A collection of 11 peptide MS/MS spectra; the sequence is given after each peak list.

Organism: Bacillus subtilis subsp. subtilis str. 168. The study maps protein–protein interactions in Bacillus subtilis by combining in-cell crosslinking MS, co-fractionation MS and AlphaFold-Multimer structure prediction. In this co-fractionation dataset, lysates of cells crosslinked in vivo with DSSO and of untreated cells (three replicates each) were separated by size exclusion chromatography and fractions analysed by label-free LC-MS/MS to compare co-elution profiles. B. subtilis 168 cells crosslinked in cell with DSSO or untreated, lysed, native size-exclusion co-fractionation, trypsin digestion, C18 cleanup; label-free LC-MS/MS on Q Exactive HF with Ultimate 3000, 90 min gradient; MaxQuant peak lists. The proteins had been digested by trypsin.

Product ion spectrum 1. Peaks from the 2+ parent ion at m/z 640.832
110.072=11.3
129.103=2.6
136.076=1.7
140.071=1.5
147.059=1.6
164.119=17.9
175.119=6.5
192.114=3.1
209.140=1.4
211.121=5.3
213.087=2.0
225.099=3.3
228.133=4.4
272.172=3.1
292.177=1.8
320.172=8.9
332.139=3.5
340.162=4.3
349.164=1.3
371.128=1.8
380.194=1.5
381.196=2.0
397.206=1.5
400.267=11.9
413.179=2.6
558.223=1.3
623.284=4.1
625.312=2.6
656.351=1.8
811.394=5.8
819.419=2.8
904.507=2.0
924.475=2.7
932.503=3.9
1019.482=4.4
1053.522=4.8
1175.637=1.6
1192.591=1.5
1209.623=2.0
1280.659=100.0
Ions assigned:
m/z 175.119: y1 +R
m/z 349.164: y2 +C[+71.0371]
m/z 625.312: y4 +YL
m/z 811.394: y5 +W
m/z 924.475: y6 +I
m/z 1053.522: y7 +E
m/z 1209.623: y8 +R
m/z 656.351: b5
m/z 819.419: b6 +Y
m/z 932.503: b7 +L
m/z 332.139: y2-NH3
m/z 1192.591: y8-NH3
m/z 211.121: b2-NH3
m/z 340.162: b3-NH3
m/z 320.172: b5-NH3 2+
m/z 904.507: a7
m/z 1280.659: parent
m/z 136.076: Y immonium
ID: AREIWYLC[+71.0371]R
Certainty: good, 90%

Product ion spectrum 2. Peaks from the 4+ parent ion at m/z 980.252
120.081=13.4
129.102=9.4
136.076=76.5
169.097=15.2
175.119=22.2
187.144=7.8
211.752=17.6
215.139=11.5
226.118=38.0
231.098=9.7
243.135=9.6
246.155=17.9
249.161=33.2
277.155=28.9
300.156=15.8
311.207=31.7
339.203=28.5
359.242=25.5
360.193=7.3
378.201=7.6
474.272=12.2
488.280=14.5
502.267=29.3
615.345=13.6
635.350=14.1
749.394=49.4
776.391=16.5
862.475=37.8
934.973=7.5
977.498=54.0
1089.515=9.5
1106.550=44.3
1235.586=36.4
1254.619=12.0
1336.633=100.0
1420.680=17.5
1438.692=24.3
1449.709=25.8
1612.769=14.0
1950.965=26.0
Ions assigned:
m/z 175.119: y1 +R
m/z 246.155: y2 +A
m/z 359.242: y3 +L
m/z 488.280: y4 +E
m/z 635.350: y5 +F
m/z 749.394: y6 +N
m/z 862.475: y7 +I
m/z 977.498: y8 +D
m/z 1106.550: y9 +E
m/z 1235.586: y10 +E
m/z 1336.633: y11 +T
m/z 1449.709: y12 +I
m/z 1612.769: y13 +Y
m/z 1950.965: y17
m/z 277.155: b2 +YL
m/z 378.201: b3 +T
m/z 1254.619: b12
m/z 934.973: b18 2+
m/z 1089.515: y9-NH3
m/z 360.193: b3-H2O
m/z 1438.692: b14-H2O
m/z 776.391: b15-H2O 2+
m/z 249.161: a2
m/z 169.097: int PA
m/z 187.144: int LT-CO
m/z 215.139: int LT
m/z 226.118: int PQ
m/z 231.098: int TE
m/z 243.135: int IE
m/z 300.156: int IEG
m/z 339.203: int PQL
m/z 502.267: int PAGLY
m/z 615.345: int PAGLYI
m/z 120.081: F immonium
m/z 136.076: Y immonium
ID: YLTAGESHGPQLTTIIEGVPAGLYITEEDINFELAR
Certainty: firm, 99%

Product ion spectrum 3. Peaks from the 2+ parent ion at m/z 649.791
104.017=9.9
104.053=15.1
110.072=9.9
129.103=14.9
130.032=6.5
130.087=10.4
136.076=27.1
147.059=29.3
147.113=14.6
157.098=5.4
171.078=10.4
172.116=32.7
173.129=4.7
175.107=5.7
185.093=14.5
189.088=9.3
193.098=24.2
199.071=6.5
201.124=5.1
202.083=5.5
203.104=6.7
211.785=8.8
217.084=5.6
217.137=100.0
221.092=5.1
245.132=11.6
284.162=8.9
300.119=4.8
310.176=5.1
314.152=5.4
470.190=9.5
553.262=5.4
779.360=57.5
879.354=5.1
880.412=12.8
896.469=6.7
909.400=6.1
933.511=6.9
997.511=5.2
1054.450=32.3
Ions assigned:
m/z 147.113: y1 +K
m/z 310.176: y2 +Y
m/z 553.262: y4 +NE
m/z 779.360: y6 +PE
m/z 880.412: y7 +T
m/z 1054.450: y8 +C[+71.0371]
m/z 245.132: b2 +MI
m/z 129.103: y1-H2O
m/z 130.087: y1-NH3
m/z 217.137: a2
m/z 470.190: int PENE
m/z 104.053: M immonium
m/z 136.076: Y immonium
ID: MIC[+71.0371]TPENEYK
Certainty: good, 90%

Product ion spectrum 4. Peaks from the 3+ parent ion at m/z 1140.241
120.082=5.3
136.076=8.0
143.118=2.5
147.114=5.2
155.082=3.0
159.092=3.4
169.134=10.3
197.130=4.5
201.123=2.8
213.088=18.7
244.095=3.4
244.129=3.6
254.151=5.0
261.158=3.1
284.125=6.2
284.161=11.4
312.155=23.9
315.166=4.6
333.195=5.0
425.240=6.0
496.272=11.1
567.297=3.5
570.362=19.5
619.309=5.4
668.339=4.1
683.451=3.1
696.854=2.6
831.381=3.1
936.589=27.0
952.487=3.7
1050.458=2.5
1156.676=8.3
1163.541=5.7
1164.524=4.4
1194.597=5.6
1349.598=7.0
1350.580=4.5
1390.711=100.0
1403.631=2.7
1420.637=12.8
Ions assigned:
m/z 147.114: y1 +K
m/z 333.195: y2 +W
m/z 567.297: y4 +AY
m/z 668.339: y5 +T
m/z 952.487: y8 +GNI
m/z 1194.597: y11 +GNA
m/z 1390.711: y13 +PV
m/z 244.129: b3 +TAA
m/z 619.309: b6 +FEV
m/z 1050.458: b9 +C[+71.0371]EQ
m/z 1163.541: b10 +L
m/z 1349.598: b12 +GE
m/z 1420.637: b13 +A
m/z 155.082: b2-H2O
m/z 1403.631: b13-NH3
m/z 169.134: int PV-CO
m/z 197.130: int PV
m/z 213.088: int PD
m/z 254.151: int PVG
m/z 284.125: int APD
m/z 312.155: int PDV
m/z 425.240: int PDVL
m/z 120.082: F immonium
m/z 136.076: Y immonium
m/z 159.092: W immonium
ID: TAAFEVC[+71.0371]EQLGEAPDVLAIPVGNAGNITAYWK
Certainty: good, 90%

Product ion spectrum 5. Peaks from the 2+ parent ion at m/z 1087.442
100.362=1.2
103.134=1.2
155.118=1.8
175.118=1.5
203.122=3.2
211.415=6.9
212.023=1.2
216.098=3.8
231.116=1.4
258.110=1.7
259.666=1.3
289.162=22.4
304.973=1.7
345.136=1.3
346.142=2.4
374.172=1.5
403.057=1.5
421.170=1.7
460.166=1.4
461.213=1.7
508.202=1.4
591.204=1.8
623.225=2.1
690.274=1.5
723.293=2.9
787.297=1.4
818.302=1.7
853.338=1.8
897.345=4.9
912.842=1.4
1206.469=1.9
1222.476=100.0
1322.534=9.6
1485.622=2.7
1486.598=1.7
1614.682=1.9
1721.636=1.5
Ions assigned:
m/z 175.118: y1 +R
m/z 289.162: y2 +N
m/z 461.213: y4 +GD
m/z 723.293: y6 +MM
m/z 897.345: y7 +C[+71.0371]
m/z 1222.476: y10 +PNN
m/z 231.116: b2 +VM
m/z 346.142: b3 +D
m/z 690.274: b6 +SQE
m/z 853.338: b7 +Y
m/z 203.122: a2
m/z 216.098: int SQ
m/z 258.110: int QE
m/z 421.170: int QEY
m/z 460.166: int DSQE
m/z 508.202: int SQEY
ID: VMDSQEYVPNNC[+71.0371]MMGDNR
Certainty: good, 90%

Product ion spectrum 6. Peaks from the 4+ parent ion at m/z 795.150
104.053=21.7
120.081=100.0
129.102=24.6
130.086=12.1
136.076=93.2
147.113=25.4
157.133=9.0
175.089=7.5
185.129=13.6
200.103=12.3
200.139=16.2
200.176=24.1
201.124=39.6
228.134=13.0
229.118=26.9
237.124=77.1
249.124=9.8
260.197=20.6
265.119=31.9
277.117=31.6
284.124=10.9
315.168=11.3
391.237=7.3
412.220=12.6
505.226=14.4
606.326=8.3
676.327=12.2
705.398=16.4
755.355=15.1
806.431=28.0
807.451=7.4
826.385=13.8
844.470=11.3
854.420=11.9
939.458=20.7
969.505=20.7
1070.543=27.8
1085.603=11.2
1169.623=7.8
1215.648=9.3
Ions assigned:
m/z 147.113: y1 +K
m/z 260.197: y2 +L
m/z 391.237: y3 +M
m/z 606.326: y5 +NT
m/z 705.398: y6 +V
m/z 969.505: y8 +YT
m/z 1169.623: y10 +VT
m/z 265.119: b2 +TY
m/z 939.458: b8
m/z 129.102: y1-H2O
m/z 130.086: y1-NH3
m/z 237.124: a2
m/z 157.133: int IA-CO
m/z 185.129: int IA
m/z 200.103: int AQ
m/z 200.139: int AK
m/z 201.124: int VT
m/z 228.134: int NL
m/z 229.118: int EV
m/z 249.124: int FT
m/z 284.124: int PDA
m/z 315.168: int DAK
m/z 412.220: int PDAK
m/z 104.053: M immonium
m/z 120.081: F immonium
m/z 136.076: Y immonium
ID: TYAQFTNLIAMPDAKDEVVTYTVNTMLK
Certainty: good, 90%

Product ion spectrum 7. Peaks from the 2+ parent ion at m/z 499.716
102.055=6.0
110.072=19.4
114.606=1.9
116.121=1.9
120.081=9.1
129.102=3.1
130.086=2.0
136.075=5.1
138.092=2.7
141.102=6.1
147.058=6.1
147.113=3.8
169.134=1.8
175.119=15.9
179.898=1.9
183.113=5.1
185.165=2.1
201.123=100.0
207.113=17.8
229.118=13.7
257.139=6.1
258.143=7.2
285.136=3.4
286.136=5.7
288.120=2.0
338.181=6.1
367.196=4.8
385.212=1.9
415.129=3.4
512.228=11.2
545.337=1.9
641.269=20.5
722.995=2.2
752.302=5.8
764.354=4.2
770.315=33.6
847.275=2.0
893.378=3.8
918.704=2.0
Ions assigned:
m/z 175.119: y1 +R
m/z 338.181: y2 +Y
m/z 512.228: y3 +C[+71.0371]
m/z 641.269: y4 +E
m/z 770.315: y5 +E
m/z 229.118: b2 +DL
m/z 752.302: y5-H2O
m/z 201.123: a2
m/z 102.055: E immonium
m/z 136.075: Y immonium
ID: DLEEC[+71.0371]YR
Certainty: good, 90%

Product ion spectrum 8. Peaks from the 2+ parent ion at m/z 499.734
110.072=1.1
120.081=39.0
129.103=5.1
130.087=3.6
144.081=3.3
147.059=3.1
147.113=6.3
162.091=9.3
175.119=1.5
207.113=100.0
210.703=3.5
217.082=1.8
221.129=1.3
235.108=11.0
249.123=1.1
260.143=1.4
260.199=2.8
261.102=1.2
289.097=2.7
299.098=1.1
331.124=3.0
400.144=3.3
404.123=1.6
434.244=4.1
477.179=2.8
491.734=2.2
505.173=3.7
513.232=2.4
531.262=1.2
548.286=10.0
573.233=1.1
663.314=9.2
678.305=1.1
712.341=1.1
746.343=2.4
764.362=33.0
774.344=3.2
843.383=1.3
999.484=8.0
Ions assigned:
m/z 147.113: y1 +K
m/z 260.199: y2 +L
m/z 434.244: y3 +C[+71.0371]
m/z 548.286: y4 +N
m/z 663.314: y5 +D
m/z 764.362: y6 +T
m/z 235.108: b2 +SF
m/z 129.103: y1-H2O
m/z 130.087: y1-NH3
m/z 531.262: y4-NH3
m/z 207.113: a2
m/z 217.082: int TD
m/z 221.129: int FT-CO
m/z 249.123: int FT
m/z 261.102: int NC[+71.0371]-CO
m/z 289.097: int NC[+71.0371]
m/z 331.124: int TDN
m/z 404.123: int DNC[+71.0371]
m/z 505.173: int TDNC[+71.0371]
m/z 120.081: F immonium
ID: SFTDNC[+71.0371]LK
Certainty: good, 90%

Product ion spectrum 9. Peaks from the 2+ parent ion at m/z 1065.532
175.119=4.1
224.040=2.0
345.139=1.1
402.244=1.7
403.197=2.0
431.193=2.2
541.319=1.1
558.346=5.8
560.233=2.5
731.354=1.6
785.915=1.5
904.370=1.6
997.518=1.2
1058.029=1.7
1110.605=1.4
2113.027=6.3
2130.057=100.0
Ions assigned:
m/z 175.119: y1 +R
m/z 402.244: y3 +LN
m/z 558.346: y4 +R
m/z 785.915: y13 2+
m/z 431.193: b4
m/z 560.233: b5 +E
m/z 904.370: b8 +SQE
m/z 541.319: y4-NH3
m/z 997.518: y8-NH3
m/z 1110.605: y9-NH3
m/z 403.197: a4
m/z 2130.057: parent
ID: [Gln->pyro-Glu]-QYGVESQEVLNQVDRLNR
Certainty: good, 90%

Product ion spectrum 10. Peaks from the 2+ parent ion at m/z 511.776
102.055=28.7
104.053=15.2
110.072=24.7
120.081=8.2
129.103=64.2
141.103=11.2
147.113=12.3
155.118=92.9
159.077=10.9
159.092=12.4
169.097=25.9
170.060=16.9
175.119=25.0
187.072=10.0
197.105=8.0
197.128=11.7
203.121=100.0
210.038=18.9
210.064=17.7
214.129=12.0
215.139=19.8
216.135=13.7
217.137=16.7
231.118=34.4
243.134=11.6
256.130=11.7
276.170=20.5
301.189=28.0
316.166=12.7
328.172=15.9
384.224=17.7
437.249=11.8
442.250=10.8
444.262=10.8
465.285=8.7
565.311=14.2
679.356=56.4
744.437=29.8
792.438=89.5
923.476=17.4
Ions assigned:
m/z 175.119: y1 +R
m/z 437.249: y3 +YV
m/z 565.311: y4 +Q
m/z 679.356: y5 +N
m/z 792.438: y6 +L
m/z 923.476: y7 +M
m/z 231.118: b2 +VM
m/z 203.121: a2
m/z 104.053: M immonium
ID: VMLNQYVR
Certainty: firm, 99%

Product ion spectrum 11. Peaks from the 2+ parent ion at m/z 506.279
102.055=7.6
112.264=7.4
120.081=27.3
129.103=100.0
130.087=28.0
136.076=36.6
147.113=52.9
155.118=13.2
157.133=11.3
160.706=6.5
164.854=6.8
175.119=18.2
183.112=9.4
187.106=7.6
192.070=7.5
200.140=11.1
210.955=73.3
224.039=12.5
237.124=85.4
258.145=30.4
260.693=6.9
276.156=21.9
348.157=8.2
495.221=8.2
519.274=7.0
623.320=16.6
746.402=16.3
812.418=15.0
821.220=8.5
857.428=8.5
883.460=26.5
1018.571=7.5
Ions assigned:
m/z 147.113: y1 +K
m/z 276.156: y2 +E
m/z 812.418: y6
m/z 883.460: y7 +A
m/z 200.140: b2 +KA
m/z 623.320: b5 +EFF
m/z 129.103: y1-H2O
m/z 130.087: y1-NH3
m/z 258.145: y2-H2O
m/z 183.112: b2-NH3
m/z 348.157: int AEF
m/z 495.221: int AEFF
m/z 102.055: E immonium
m/z 120.081: F immonium
ID: KAEFFIEK
Certainty: firm, 99%